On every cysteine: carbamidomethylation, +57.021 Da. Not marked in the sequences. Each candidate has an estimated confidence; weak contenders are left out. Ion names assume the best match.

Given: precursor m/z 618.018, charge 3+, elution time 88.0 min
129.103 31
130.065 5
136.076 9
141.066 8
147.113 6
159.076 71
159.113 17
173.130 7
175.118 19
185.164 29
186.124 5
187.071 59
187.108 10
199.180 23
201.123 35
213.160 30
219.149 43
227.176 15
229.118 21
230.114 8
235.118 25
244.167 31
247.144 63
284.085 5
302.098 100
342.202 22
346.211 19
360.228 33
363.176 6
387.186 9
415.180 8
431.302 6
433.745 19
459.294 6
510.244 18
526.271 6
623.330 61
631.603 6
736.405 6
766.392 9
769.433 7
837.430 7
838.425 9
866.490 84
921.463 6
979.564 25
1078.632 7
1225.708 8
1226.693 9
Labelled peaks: 147.113 y(1) | 244.167 y(2) | 769.433 y(6) | 866.490 y(7) | 433.745 y(7)^2+ | 979.564 y(8) | 1078.632 y(9) | 1225.708 y(10) | 187.071 b(2) | 302.098 b(3) | 415.180 b(4) | 129.103 y(1)-H2O | 284.085 b(3)-H2O | 159.076 a(2) | 387.186 a(4) | 185.164 internal-LV-CO | 199.180 internal-IL-CO | 201.123 internal-DI-CO | 213.160 internal-LV | 219.149 internal-VF-CO | 227.176 internal-IL | 229.118 internal-DI | 235.118 internal-PH | 247.144 internal-VF | 342.202 internal-DIL | 346.211 internal-VFV | 360.228 internal-LVF | 363.176 internal-PHQ | 459.294 internal-LVFV | 510.244 internal-PHQF | 623.330 internal-PHQFL
Call: DADILVFVIPHQFLPK
Conf.: 0.99
PTMs: none; Monoisotopic mass: 1851.0295 Da; Matched intensity: 86%; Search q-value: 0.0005; Protein's organism: Dreissena polymorpha; Stretches of unproven order: D1-A2, L5-V6, H11-L14

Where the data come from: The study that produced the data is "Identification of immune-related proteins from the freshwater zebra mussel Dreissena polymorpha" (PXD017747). Taxonomy: Dreissena polymorpha. Enzyme: trypsin. Instrument for these spectra: Q Exactive HF.